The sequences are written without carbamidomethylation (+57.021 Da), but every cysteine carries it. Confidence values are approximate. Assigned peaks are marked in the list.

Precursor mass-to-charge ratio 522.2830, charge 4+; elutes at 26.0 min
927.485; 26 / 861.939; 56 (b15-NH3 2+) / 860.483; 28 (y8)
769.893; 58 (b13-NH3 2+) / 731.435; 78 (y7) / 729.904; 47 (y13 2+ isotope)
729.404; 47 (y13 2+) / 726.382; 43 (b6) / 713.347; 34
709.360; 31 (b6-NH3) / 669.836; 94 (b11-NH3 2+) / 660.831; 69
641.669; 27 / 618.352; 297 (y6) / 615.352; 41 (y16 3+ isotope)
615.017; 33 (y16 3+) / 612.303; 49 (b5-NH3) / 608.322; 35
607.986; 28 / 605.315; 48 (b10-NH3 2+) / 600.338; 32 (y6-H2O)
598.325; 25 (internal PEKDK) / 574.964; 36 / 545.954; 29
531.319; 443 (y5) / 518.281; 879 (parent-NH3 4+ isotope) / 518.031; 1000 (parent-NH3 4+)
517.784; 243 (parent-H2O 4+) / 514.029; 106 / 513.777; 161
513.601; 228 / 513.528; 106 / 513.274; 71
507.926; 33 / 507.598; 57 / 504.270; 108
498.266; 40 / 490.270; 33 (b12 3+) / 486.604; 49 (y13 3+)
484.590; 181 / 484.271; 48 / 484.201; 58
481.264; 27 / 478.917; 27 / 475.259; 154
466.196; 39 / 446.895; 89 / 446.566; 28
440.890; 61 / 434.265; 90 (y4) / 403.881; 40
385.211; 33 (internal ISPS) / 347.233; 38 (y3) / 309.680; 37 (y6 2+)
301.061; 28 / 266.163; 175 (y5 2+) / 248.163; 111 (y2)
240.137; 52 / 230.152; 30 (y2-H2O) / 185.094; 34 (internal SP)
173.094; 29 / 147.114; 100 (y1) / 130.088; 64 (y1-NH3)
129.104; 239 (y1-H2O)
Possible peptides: {"QDKEKPEKDKEISPSVTK": "firm"}
PTMs: none
Theoretical neutral mass: 2085.0954 Da
Share of listed intensity explained: 69%
Backbone bonds with an ion: 11 of 17
Protein's organism: Homo sapiens
Neutral mass: 2085.103 Da

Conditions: The biological material was derived from Homo sapiens. The proteins underwent trypsin digestion. These are HCD spectra.